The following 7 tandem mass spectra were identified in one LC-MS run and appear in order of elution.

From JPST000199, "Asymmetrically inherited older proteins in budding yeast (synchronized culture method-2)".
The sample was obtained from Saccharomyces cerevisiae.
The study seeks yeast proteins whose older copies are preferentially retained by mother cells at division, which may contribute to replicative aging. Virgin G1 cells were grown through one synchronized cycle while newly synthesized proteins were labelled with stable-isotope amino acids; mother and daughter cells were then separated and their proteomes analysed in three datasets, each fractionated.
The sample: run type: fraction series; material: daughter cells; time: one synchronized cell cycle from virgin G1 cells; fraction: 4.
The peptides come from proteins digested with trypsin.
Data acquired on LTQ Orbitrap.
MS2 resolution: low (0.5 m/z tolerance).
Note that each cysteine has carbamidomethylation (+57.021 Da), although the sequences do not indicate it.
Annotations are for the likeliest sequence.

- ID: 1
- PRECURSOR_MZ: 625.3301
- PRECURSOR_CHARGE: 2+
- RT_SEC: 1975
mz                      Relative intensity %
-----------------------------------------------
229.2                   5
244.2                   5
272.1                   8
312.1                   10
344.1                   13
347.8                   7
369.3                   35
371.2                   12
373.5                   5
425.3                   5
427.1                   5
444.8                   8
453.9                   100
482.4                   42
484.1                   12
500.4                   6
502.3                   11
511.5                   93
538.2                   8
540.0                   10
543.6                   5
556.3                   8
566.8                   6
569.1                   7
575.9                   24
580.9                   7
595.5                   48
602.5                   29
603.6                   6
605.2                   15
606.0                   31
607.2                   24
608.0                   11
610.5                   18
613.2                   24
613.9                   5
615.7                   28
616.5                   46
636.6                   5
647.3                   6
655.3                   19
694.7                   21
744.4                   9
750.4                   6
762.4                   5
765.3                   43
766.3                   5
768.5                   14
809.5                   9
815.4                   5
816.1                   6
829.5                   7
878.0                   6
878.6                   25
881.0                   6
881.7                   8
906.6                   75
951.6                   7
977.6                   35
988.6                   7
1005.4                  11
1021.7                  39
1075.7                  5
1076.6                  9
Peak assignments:
m/z 229.2: b2
m/z 344.1: b3
m/z 347.8: y6++
m/z 369.3: y3
m/z 453.9: y8++
m/z 482.4: y4
m/z 511.5: y9++
m/z 556.3: b5
m/z 575.9: y10++
m/z 595.5: y5
m/z 616.5: p-H2O++
m/z 655.3: b6
m/z 694.7: y6
m/z 750.4: b7-H2O
m/z 768.5: b7
m/z 809.5: y7
m/z 881.7: b8
m/z 906.6: y8
m/z 1021.7: y9
m/z 1075.7: b10
Proposed sequence: VEDPDVIIGHR 99%

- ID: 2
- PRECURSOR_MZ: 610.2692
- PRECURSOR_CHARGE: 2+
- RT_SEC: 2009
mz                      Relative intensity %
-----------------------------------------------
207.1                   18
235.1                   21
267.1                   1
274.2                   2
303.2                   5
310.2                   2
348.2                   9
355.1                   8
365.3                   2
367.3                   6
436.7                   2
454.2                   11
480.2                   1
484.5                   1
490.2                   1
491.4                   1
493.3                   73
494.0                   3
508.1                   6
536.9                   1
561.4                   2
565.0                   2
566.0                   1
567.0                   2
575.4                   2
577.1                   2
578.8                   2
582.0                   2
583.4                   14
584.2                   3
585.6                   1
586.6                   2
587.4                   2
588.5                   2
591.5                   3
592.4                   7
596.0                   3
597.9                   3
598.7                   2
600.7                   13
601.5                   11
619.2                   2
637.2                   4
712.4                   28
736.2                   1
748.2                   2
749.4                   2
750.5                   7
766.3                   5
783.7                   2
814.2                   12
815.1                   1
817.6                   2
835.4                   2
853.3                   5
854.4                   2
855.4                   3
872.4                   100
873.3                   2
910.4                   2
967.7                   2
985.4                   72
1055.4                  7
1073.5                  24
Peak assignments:
m/z 207.1: a2
m/z 235.1: b2
m/z 310.2: y2
m/z 348.2: b3
m/z 367.3: y3
m/z 436.7: y7++
m/z 454.2: y4
m/z 493.3: y8++
m/z 583.4: y5
m/z 584.2: y5 isotope
m/z 637.2: b5
m/z 712.4: y6
m/z 748.2: b6-H2O
m/z 766.3: b6
m/z 835.4: b7-H2O
m/z 853.3: b7
m/z 855.4: y7-NH3
m/z 872.4: y7
m/z 873.3: y7 isotope
m/z 910.4: b8
m/z 985.4: y8
m/z 1055.4: b9-H2O
m/z 1073.5: b9
Proposed sequence: SFICEESGYK 99%

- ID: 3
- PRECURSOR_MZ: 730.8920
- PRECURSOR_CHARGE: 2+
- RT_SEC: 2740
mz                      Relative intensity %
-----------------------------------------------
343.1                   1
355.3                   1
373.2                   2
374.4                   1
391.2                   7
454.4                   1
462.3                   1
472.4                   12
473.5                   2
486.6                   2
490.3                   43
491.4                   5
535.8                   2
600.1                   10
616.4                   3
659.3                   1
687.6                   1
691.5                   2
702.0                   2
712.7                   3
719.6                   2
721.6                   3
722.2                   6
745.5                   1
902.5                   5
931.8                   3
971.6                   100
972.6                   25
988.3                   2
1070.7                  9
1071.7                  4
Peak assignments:
m/z 373.2: b3-H2O
m/z 391.2: b3
m/z 472.4: b4-H2O
m/z 490.3: b4
m/z 491.4: b4 isotope
m/z 600.1: y10++
m/z 616.4: y5
m/z 971.6: y8
m/z 972.6: y8 isotope
m/z 1070.7: y9
m/z 1071.7: y9 isotope
Proposed sequence: FDKVPEESIQLR 90%

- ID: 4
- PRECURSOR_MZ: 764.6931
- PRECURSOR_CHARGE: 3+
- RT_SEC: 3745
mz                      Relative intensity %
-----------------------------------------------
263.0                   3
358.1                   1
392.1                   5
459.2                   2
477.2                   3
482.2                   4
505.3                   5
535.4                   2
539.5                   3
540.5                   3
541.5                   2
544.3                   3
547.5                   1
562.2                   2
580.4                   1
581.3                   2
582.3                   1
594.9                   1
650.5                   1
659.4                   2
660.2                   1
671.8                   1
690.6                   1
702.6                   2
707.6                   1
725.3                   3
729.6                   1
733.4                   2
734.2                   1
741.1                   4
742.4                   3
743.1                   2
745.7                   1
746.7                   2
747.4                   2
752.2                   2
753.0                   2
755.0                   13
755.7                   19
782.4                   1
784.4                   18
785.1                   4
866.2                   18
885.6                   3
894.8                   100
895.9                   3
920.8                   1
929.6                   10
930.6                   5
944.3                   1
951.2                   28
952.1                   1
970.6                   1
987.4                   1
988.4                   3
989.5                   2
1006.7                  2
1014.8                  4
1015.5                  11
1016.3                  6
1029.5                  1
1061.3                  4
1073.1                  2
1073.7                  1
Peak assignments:
m/z 263.0: b2
m/z 477.2: a4
m/z 725.3: b6
m/z 741.1: y12++
m/z 755.7: b13++
m/z 784.4: y13++
m/z 866.2: y14++
m/z 894.8: y15++
m/z 951.2: y16++
m/z 1015.5: y17++
m/z 1073.1: y18++
Proposed sequence: FDEIGYSYETHPAPYIAYR 99%

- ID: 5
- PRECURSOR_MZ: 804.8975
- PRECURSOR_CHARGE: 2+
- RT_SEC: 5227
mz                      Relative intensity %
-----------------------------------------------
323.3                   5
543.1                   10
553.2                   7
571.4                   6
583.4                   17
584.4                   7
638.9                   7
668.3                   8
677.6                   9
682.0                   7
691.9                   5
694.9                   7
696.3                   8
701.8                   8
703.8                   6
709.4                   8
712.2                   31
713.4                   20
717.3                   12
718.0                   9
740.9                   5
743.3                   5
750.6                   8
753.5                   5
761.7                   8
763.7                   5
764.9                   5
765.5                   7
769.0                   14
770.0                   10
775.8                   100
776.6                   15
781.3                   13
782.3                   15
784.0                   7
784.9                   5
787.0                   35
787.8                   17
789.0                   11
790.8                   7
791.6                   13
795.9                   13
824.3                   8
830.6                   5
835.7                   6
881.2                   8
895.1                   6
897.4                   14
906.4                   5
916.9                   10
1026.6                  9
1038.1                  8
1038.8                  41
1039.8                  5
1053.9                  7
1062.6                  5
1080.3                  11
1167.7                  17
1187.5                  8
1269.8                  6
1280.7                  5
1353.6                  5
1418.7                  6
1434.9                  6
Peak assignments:
m/z 553.2: b5-H2O
m/z 571.4: b5
m/z 583.4: y4
m/z 668.3: b6-NH3 or y10-H2O++
m/z 677.6: y10++
m/z 712.2: y5
m/z 795.9: p-H2O++
m/z 897.4: b8
m/z 906.4: y7-H2O
m/z 1026.6: b9
m/z 1038.8: y8
m/z 1039.8: y8 isotope
m/z 1167.7: y9
m/z 1269.8: b11-H2O
m/z 1353.6: y10
m/z 1434.9: b12
Proposed sequence: IAAWENIVECTFR 99%

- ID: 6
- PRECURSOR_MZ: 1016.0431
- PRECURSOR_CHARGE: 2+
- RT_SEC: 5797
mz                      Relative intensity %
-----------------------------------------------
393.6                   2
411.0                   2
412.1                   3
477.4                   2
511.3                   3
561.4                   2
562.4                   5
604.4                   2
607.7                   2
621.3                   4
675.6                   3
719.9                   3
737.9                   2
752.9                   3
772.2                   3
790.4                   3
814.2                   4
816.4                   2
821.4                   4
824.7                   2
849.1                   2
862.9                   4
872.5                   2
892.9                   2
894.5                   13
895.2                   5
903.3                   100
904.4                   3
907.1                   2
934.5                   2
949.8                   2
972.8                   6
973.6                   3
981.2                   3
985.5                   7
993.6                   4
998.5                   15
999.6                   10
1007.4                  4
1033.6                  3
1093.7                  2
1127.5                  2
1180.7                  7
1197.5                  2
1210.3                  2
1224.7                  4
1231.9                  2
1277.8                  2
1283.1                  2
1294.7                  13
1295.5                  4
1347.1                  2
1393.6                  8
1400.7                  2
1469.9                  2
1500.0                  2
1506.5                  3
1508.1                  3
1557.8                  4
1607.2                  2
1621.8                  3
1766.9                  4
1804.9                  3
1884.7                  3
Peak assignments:
m/z 562.4: y5
m/z 621.3: b6-NH3
m/z 675.6: y6
m/z 790.4: y7
m/z 903.3: y16++
m/z 998.5: b9
m/z 999.6: b9 isotope
m/z 1033.6: y9
m/z 1180.7: y10
m/z 1224.7: b11-NH3
m/z 1294.7: y11
m/z 1393.6: y12
m/z 1469.9: b13
m/z 1766.9: b16-NH3
m/z 1804.9: y16
Proposed sequence: LLPSNLVNFENDINSLTK 99%

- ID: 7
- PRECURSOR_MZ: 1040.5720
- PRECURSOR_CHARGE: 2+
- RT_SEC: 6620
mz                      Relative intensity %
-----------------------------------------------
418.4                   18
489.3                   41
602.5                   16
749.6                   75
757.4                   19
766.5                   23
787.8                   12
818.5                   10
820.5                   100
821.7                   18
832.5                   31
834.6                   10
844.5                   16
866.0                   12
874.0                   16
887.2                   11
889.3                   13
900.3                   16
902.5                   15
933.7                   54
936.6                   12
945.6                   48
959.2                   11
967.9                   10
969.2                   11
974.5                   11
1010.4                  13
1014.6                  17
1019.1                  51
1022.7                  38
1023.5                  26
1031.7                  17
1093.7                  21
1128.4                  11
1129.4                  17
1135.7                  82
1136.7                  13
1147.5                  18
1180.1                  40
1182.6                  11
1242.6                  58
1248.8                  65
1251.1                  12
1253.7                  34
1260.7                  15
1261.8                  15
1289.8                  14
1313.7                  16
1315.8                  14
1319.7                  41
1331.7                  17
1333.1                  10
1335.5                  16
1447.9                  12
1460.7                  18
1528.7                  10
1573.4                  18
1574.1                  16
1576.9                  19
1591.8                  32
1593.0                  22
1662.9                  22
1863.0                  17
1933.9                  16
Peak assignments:
m/z 418.4: y4
m/z 489.3: y5
m/z 602.5: y6
m/z 749.6: y7
m/z 820.5: y8
m/z 832.5: b7
m/z 902.5: y17++
m/z 933.7: y9
m/z 945.6: b8
m/z 1031.7: p-H2O++
m/z 1135.7: y11
m/z 1136.7: y11 isotope
m/z 1242.6: b11-H2O
m/z 1248.8: y12
m/z 1260.7: b11
m/z 1313.7: b12-H2O
m/z 1319.7: y13
m/z 1331.7: b12
m/z 1447.9: y14
m/z 1576.9: y15
m/z 1591.8: b14
m/z 1593.0: b14 isotope
m/z 1662.9: b15
m/z 1863.0: b17
Proposed sequence: LYVQEQALTTIAFIAEAAK 99%